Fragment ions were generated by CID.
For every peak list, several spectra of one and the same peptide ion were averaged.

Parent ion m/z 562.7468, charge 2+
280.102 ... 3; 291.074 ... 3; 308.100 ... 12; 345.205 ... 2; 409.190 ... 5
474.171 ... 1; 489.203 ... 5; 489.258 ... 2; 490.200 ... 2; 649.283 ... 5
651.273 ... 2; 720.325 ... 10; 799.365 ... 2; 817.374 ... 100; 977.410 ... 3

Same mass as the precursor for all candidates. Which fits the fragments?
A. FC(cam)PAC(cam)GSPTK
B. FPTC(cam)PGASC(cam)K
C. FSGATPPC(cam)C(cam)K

A
Matched b and y fragment ions: 9 for A, 2 for B and 2 for C.

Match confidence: 0.99
Ions assigned:
y3 345.205
y5 489.258
y6 649.283
y7 720.325
y8 817.374
y8++ 409.190
y9 977.410
y9++ 489.203
b2 308.100
y8-H2O 799.365
a2 280.102